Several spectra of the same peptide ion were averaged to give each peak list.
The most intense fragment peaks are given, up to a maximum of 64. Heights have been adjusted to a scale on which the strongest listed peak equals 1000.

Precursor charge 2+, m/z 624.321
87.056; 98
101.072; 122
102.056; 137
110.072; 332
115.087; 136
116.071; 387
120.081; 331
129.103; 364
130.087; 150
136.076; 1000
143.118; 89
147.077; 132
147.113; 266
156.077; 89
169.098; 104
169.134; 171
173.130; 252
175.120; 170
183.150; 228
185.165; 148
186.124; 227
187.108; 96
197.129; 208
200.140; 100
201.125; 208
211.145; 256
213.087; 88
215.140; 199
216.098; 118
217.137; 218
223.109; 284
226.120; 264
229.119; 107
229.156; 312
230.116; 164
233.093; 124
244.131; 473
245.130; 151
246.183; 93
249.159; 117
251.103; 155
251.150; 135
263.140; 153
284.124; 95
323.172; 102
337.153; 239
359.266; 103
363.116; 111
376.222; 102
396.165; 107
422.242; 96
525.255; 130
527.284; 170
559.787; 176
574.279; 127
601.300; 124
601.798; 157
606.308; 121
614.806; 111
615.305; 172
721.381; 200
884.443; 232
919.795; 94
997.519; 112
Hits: {"YSLYC(cam)AV(diox)IVK": 0.99}
Mods: carbamidomethylation on C5 and dioxidation on V7; Molecular formula: C57H90N12O17S; Explained intensity: 30%; Backbone bonds with an ion: 6 of 9; From protein: 2,3,4,5-tetrahydropyridine-2,6-dicarboxylate N-succinyltransferase (dapD, P0A9D8); Protein positions: 245-254
Peak labels:
129.103	y1-H2O
130.087	y1-NH3
136.076	immonium Y
147.113	y1
223.109	a2
229.156	y2-NH3
233.093	b2-H2O
246.183	y2
251.103	b2
359.266	y3
615.305	precursor-H2O++
721.381	y6
884.443	y7
997.519	y8

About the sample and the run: Sample origin: Escherichia coli. The technique used to fragment the peptides was HCD.